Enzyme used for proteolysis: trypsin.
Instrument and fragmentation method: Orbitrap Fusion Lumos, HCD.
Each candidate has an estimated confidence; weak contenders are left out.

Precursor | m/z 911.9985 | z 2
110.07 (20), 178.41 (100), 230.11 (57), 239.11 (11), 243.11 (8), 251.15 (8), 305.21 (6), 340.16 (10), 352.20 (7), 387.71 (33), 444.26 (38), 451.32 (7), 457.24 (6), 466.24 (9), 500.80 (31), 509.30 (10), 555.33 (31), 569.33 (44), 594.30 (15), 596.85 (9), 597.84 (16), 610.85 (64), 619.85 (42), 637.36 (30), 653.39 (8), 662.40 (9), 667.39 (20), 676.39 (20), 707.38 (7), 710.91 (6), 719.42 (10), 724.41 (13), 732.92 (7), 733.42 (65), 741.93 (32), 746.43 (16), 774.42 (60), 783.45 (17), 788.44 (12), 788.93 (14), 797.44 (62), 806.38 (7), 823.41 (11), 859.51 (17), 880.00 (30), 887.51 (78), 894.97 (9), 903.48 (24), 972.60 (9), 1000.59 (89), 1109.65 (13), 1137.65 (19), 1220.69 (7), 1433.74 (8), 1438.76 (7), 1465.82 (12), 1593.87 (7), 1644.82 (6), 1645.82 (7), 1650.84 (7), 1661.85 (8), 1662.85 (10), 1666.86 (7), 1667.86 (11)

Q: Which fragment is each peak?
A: y2 +PN (230.11); y7 (823.41); b2 +(tmtpro)-GF (509.30); b3 +Q (637.36); b4 +H (774.42); b5 +L (887.51); b6 +L (1000.59); b6 2+ (500.80); b7 +H (1137.65); b7 2+ (569.33); b8 2+ +T (619.85); b9 2+ +L (676.39); b10 +N (1465.82); b10 2+ (733.42); b11 +Q (1593.87); b11 2+ (797.44); y3-H2O (340.16); y7-NH3 (806.38); b8-H2O (1220.69); b8-H2O 2+ (610.85); b9-H2O 2+ (667.39); b10-H2O 2+ (724.41); b11-H2O 2+ (788.44); b11-NH3 2+ (788.93); a4 (746.43); a5 (859.51); a6 (972.60); a7 (1109.65); precursor-NH3 2+ (903.48); int(HT) (239.11); int(NQ) (243.11); int(HL) (251.15); int(LHT) (352.20); int(TLNQ) (457.24); int(HTLN) (466.24); immonium H (110.07); whole tag (305.21)

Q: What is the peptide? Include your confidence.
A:
1. (tmtpro)-GFQHLLHTLNQPN 0.99

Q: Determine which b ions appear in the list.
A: b2, b3, b4, b5, b6, b7, b8, b9, b10 and b11.